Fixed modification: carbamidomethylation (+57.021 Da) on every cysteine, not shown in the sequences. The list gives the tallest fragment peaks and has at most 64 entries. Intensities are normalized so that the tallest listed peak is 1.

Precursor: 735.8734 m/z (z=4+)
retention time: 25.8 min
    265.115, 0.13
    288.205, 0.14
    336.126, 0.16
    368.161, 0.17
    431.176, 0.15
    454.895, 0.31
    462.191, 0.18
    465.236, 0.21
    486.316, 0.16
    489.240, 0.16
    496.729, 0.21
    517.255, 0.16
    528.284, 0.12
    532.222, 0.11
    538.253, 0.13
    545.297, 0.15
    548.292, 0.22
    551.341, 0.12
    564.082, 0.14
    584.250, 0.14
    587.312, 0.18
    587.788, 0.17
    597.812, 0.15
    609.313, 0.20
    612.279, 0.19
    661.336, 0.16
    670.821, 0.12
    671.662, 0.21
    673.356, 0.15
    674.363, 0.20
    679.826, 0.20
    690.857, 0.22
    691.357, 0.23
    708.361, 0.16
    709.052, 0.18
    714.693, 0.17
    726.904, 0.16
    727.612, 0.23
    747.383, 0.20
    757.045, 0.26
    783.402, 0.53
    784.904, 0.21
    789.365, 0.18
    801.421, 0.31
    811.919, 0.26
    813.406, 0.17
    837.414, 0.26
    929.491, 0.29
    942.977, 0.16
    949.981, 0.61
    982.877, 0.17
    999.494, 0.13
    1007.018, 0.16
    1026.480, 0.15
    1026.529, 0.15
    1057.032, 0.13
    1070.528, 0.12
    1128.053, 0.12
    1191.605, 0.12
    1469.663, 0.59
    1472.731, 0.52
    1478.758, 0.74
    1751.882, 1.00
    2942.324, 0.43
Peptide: RASACPRPQVAQGVSGQFNQQQQEIR (0.90)
Cleavages seen: 9 of 25
Fragment matches:
* 288.21 = y2
* 545.30 = y4
* 673.36 = y5
* 801.42 = y6
* 929.49 = y7
* 465.24 = y7++
* 597.81 = b11++
* 1478.76 = b14
* 783.40 = b15++
* 811.92 = b16++
* 1070.53 = b20++
* 528.28 = y4-NH3
* 1026.48 = y8-NH3
* 679.83 = y11-NH3++
* 949.98 = y17-H2O++
* 265.12 = b5-NH3++

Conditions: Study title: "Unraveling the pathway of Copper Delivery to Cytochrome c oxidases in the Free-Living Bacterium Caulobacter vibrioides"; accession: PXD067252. organism=Caulobacter vibrioides NA1000. Conditions of this sample: strain: NA1000; material: whole cells. The protease here was trypsin. Mass spectrometer: timsTOF Pro.